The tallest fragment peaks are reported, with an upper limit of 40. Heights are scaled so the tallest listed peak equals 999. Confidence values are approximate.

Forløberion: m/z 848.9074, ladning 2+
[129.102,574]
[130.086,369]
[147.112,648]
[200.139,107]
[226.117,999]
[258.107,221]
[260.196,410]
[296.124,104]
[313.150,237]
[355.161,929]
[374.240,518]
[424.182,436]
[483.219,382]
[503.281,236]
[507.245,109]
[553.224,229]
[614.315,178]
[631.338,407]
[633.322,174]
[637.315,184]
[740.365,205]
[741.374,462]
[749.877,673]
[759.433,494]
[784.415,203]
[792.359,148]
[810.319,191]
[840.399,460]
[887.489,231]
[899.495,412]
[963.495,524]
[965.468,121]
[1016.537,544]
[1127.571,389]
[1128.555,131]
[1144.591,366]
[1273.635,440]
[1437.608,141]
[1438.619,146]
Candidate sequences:
* (-17.03)-QSPQEQEQKQENLK (0.99)
Molecular formula: C70H113N21O28
Calculated monoisotopic mass: 1695.8064 Da
Share of listed intensity explained: 81%
Bonds covered: 12 of 13
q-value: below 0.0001
Organism: Saccharomyces cerevisiae
Neutral mass: 1695.800 Da
Stretches of unproven order: Q1-S2
What each peak is:
129.102	y1-18
130.086	y1-17
147.112	y1
226.117	int PQ
258.107	int QE
260.196	y2
296.124	b3
313.150	int SPQ
355.161	int PQE
374.240	y3
424.182	b4
483.219	int PQEQ
503.281	y4
553.224	b5
614.315	y5-17
631.338	y5
637.315	y10(2+)
749.877	y12(2+)
759.433	y6
810.319	b7
840.399	precursor-17(2+)
887.489	y7
1016.537	y8
1127.571	y9-17
1144.591	y9
1273.635	y10
1437.608	b12
1438.619	b12 13C

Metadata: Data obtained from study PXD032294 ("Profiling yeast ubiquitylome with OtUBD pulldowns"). Origin (species): Saccharomyces cerevisiae. Proteolysis was carried out with trypsin. Instrument = Q Exactive.